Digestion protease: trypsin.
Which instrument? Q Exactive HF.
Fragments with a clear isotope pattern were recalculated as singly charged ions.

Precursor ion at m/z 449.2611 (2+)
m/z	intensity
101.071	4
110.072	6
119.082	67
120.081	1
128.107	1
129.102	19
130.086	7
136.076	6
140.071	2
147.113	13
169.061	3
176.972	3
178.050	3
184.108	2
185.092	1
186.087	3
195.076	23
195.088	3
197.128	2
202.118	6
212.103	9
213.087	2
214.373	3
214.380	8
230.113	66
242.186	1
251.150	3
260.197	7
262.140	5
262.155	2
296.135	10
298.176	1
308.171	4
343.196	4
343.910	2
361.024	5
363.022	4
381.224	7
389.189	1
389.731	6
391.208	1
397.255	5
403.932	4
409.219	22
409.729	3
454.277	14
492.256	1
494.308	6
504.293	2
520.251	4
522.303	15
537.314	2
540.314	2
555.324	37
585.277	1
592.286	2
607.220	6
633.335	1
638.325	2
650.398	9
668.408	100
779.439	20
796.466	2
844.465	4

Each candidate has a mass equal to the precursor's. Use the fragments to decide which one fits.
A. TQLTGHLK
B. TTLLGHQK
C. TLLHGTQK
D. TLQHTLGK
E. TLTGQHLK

The answer is A, TQLTGHLK.

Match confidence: 0.99
Peak assignments: imm(Q) (101.071), imm(H) (110.072), y1-H2O (129.102), y1-NH3 (130.086), y1 (147.113), internal GH (195.088), a2 (202.118), b2-H2O (212.103), b2-NH3 (213.087), b2 (230.113), y2-H2O (242.186), internal HL (251.150), y2 (260.197), internal TGH (296.135), internal GHL (308.171), b3 (343.196), y7-H2O(2+) (389.731), y3 (397.255), internal LTGH (409.219), y4 (454.277), y5-H2O (537.314), y5 (555.324), b6 (638.325), y6-H2O (650.398), y6 (668.408), y7-NH3 (779.439), y7 (796.466)